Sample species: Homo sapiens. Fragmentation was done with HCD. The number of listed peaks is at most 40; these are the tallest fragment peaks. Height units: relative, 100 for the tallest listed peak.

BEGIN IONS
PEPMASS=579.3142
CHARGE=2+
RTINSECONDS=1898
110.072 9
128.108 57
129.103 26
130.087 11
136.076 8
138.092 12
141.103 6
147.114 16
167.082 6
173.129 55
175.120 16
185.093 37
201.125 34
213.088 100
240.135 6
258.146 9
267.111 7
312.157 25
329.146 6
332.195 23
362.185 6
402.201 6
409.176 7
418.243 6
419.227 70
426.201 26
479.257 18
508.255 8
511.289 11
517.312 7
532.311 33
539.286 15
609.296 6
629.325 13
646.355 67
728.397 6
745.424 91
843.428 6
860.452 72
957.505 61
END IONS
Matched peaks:
| m/z | ion |
|---|---|
| 147.114 | y1 +K |
| 332.195 | y3 +GQ |
| 419.227 | y4 +S |
| 532.311 | y5 +I |
| 646.355 | y6 +N |
| 745.424 | y7 +V |
| 860.452 | y8 +D |
| 957.505 | y9 +P |
| 479.257 | y9++ |
| 201.125 | b2 +VT |
| 129.103 | y1-H2O |
| 130.087 | y1-NH3 |
| 258.146 | y2-NH3 |
| 402.201 | y4-NH3 |
| 629.325 | y6-NH3 |
| 728.397 | y7-NH3 |
| 843.428 | y8-NH3 |
| 609.296 | b6-NH3 |
| 173.129 | a2 |
| 185.093 | internal PD-CO |
| 213.088 | internal PD |
| 312.157 | internal PDV |
| 329.146 | internal DVN |
| 426.201 | internal PDVN |
| 539.286 | internal PDVNI |
Best candidate: VTPDVNISGQK - 0.99
Modified residues: none; Elemental formula: C49H84N14O18; Calculated monoisotopic mass: 1156.6088 Da; Protein: Fermitin family homolog 2 (FERMT2, Q96AC1); Taxon: Homo sapiens; Precursor neutral mass: 1156.614 Da; Stretches of unproven order: V1-T2, G9-Q10